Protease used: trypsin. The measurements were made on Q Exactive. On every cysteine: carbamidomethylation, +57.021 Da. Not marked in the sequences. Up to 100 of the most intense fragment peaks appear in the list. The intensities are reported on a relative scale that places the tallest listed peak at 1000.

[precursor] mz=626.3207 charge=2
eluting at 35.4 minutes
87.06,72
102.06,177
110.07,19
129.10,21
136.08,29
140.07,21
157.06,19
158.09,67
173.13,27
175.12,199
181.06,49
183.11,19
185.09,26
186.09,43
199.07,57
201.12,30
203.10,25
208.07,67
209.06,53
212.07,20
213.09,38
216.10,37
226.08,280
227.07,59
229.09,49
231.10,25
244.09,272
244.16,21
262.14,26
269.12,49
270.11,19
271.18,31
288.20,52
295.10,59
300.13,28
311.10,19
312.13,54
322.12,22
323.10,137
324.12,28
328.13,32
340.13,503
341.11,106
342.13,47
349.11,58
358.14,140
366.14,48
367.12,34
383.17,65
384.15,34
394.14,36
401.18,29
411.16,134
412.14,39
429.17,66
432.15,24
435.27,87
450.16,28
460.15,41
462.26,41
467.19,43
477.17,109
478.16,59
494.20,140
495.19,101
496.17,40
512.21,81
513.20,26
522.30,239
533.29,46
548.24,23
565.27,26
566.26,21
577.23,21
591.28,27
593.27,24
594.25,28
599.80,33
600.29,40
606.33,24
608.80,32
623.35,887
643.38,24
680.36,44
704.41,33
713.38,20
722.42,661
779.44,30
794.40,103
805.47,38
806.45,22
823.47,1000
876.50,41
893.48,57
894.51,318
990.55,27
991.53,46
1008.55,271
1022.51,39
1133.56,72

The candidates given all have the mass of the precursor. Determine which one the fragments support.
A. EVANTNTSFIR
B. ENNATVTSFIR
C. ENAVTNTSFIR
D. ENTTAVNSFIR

Result: B, ENNATVTSFIR. Looking at matched b and y ions, we get 5 for A, 12 for B, 7 for C and 7 for D.

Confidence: confident
Assigned peaks:
175.12	y1
288.20	y2
435.27	y3
522.30	y4
623.35	y5
722.42	y6
823.47	y7
894.51	y8
1008.55	y9
244.09	b2
358.14	b3
429.17	b4
158.09	y1-NH3
271.18	y2-NH3
606.33	y5-NH3
704.41	y6-H2O
806.45	y7-NH3
876.50	y8-H2O
991.53	y9-NH3
226.08	b2-H2O
227.07	b2-NH3
340.13	b3-H2O
341.11	b3-NH3
411.16	b4-H2O
412.14	b4-NH3
512.21	b5-H2O
102.06	a1
216.10	a2
401.18	a4
173.13	int(TV-CO)
183.11	int(TV-H2O)
186.09	int(NA)
201.12	int(TV)
229.09	int(NN)
300.13	int(NNA)
87.06	imm. N
513.20	b5-H2O iso1